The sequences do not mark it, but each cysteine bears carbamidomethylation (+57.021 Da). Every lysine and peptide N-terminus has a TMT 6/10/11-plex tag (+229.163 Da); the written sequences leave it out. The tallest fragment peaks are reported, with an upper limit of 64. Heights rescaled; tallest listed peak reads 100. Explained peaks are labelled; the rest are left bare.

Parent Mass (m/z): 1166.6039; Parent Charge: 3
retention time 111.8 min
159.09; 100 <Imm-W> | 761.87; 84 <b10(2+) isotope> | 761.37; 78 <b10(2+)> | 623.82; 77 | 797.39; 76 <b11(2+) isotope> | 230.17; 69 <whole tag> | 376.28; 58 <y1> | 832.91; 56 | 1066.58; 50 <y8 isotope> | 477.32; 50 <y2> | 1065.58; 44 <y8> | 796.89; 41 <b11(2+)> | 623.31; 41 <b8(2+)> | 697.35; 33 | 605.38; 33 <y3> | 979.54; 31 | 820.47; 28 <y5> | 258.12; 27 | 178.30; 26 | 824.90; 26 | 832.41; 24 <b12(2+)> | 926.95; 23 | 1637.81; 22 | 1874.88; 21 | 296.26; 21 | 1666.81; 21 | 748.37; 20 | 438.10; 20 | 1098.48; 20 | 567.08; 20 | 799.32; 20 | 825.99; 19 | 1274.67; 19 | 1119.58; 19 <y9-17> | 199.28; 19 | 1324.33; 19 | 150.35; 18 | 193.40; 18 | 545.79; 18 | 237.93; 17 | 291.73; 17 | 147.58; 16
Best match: RNENCTLQFEAAWALTNIASGTSQQTK
Estimated confidence: high, 90%
Modifications: only the fixed ones | Calculated monoisotopic mass: 3496.7775 Da | Mass error: +3.5 ppm | Share of listed intensity explained: 54% | Source protein: Importin subunit alpha-7 (Kpna6, O35345) | Protein positions: 135-161 | Protein's organism: Mus musculus | Observed mass: 3496.790 Da

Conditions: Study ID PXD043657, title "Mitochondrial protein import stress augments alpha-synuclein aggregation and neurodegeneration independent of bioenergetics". Biological source: Mus musculus. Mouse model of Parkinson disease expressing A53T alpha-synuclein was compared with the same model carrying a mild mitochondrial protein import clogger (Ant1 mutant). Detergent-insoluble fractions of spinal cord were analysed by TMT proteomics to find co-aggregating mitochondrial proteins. The digestion used trypsin. The spectra were recorded on Orbitrap Fusion Lumos.